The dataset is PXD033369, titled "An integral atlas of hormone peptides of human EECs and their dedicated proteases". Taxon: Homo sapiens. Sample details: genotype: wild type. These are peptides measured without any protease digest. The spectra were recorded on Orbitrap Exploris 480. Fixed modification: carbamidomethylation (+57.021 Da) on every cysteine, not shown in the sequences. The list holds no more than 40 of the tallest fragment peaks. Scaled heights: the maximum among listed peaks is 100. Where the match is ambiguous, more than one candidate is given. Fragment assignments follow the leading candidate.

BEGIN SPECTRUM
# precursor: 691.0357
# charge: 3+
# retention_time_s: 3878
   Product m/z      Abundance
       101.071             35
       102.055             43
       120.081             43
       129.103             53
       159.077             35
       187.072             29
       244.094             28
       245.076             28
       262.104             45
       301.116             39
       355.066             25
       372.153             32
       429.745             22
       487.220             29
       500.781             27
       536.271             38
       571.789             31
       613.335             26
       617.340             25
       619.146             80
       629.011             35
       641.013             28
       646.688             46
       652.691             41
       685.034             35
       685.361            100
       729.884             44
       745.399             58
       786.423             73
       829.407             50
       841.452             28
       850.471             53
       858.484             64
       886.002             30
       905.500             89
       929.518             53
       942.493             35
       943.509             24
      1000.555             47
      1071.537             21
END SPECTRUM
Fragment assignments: y2 +QD = 262.104 | y5 +RAK = 617.340 | y6 +Q = 745.399 | y7 +L = 858.484 | y7^2 = 429.745 | y8 +A = 929.518 | y9 +A = 1000.555 | y9^2 = 500.781 | y13^2 = 729.884 | y14^2 +L = 786.423 | y15^2 +K = 850.471 | y17^3 +NA = 629.011 | y18^3 +A = 652.691 | b2 +DA = 187.072 | b3 +N = 301.116 | b4 +A = 372.153 | b6 +KL = 613.335 | b8 +SE = 829.407 | b9 +L = 942.493 | b10 +E = 1071.537 | b10^2 = 536.271 | b11^2 +A = 571.789 | b16^2 = 841.452 | b17^2 +K = 905.500 | y2-H2O = 244.094 | y2-NH3 = 245.076 | a2 = 159.077 | p-H2O^3 = 685.034 | p-NH3^3 = 685.361 | immonium Q = 101.071 | immonium E = 102.055
Suggested sequence: DANAKLSELEAALQRAKQD
Est. probability: 0.99
PTMs: none; Elemental formula: C86H147N27O32; Intensity explained: 79%; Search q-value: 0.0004; Source protein: Keratin, type II cytoskeletal 8 (KRT8, P05787); Location: 348-366